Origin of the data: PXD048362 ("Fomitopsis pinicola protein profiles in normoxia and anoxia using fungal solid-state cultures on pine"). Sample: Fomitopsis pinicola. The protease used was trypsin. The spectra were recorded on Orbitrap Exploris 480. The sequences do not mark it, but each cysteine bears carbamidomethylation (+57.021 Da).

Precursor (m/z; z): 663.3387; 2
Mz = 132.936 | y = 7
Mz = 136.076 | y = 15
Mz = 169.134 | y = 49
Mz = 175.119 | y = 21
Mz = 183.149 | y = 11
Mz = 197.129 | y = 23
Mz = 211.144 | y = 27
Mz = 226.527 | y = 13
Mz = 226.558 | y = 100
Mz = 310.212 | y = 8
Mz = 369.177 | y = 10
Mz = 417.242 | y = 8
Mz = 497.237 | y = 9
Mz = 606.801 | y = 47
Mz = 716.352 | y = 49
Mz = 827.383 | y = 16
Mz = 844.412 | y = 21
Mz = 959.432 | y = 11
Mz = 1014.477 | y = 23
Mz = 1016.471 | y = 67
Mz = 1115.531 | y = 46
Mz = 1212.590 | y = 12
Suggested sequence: IPVGDQPSDIER - almost certain, 99%
Molecular formula: C56H92N16O21
Monoisotopic mass: 1324.6623 Da
Precursor error: +0.4 ppm
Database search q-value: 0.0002
Protein match: Dynamin protein dnm1 (DAEQUDRAFT_670973, A0A165PVC1)
Neutral mass: 1324.663 Da
Stretches of unproven order: P7-D9, I10-E11
Fragment annotation: 169.134 [int(PV-CO)] | 175.119 [y1] | 183.149 [a2] | 197.129 [int(PV)] | 211.144 [b2] | 310.212 [b3] | 369.177 [int(PVGD)] | 417.242 [y3] | 497.237 [int(PVGDQ)] | 606.801 [y11++] | 716.352 [y6] | 827.383 [y7-NH3] | 844.412 [y7] | 959.432 [y8] | 1016.471 [y9] | 1115.531 [y10] | 1212.590 [y11]